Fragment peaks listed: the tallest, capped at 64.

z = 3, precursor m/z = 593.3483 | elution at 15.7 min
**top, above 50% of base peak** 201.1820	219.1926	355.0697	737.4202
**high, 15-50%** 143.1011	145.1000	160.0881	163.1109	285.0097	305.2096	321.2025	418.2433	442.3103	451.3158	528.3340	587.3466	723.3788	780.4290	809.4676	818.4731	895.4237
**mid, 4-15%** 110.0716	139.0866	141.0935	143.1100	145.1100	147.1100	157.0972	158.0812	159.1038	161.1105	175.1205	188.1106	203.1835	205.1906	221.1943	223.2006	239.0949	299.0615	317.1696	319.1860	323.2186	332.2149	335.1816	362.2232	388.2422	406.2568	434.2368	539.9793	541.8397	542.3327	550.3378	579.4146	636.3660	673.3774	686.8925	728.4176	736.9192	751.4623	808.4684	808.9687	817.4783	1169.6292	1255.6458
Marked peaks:
mz,ion
528.3340,y4++
442.3103,y2++
451.3158,y1
305.2096,tag ion
723.3788,b4
895.4237,b6
587.3466,prec-H2O+++
406.2568,b1
636.3660,y6++
686.8925,y7++
Best hit: (+304.21)-TTTDGDK(+304.21)K(+304.21)
Confidence: 99%
Modified residues: an iTRAQ 8-plex tag on the N-terminus, an iTRAQ 8-plex tag on K7 and an iTRAQ 8-plex tag on K8
Precursor error: -6.7 ppm
Matched intensity: 17%
Order not shown by the fragments: T3-D4, G5-D6

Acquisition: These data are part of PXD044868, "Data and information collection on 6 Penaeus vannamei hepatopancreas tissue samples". The sample analysed here came from Penaeus vannamei. Experimental condition: material: hepatopancreas; treatment: white spot syndrome virus infection; time: 12 h post infection. Proteins were digested with trypsin. The spectra were recorded on Q Exactive HF.